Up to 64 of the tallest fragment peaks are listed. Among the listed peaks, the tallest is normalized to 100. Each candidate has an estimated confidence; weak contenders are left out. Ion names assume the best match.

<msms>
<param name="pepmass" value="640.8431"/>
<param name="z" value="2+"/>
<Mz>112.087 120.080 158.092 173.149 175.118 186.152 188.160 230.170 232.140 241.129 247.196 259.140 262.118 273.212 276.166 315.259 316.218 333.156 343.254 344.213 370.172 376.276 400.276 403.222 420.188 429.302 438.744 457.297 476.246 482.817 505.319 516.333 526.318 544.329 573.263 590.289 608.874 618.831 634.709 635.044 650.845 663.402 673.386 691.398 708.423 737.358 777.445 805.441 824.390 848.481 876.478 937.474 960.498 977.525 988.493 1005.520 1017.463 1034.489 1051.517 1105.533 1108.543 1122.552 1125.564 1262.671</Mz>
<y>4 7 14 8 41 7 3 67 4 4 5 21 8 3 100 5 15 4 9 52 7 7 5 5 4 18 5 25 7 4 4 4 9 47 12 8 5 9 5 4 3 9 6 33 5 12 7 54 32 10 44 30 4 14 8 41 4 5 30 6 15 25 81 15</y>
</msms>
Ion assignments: 112.087 -> Imm-R-NH3, 120.080 -> Imm-F, 158.092 -> y1-NH3, 175.118 -> y1, 230.170 -> cleaved tag, 259.140 -> y2-NH3, 262.118 -> int FN, 276.166 -> y2, 316.218 -> a1, 333.156 -> int FNA, 344.213 -> b1, 420.188 -> int SFNA, 429.302 -> a2, 457.297 -> b2, 476.246 -> y4, 516.333 -> a3, 526.318 -> b3-H2O, 544.329 -> b3, 573.263 -> y5-NH3, 590.289 -> y5, 663.402 -> a4, 673.386 -> b4-H2O, 691.398 -> b4, 737.358 -> y6, 777.445 -> a5, 805.441 -> b5, 824.390 -> y7, 848.481 -> a6, 876.478 -> b6, 937.474 -> y8, 977.525 -> a7, 988.493 -> b7-NH3, 1005.520 -> b7
Leading candidate: [+229.1629]-NLSFNAETR
Assignment confidence: 0.99
Molecular formula: C52[13C]4H90N15[15N]O18
Theoretical neutral mass: 1279.6724 Da
Precursor error: -0.6 ppm
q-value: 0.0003
Observed mass: 1279.672 Da
Order not fixed by the main ion series: none

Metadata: The specimen is from Canis lupus familiaris. Experimental condition: strain: MDCK-II. Protease: trypsin. MS instrument: Orbitrap Fusion Lumos.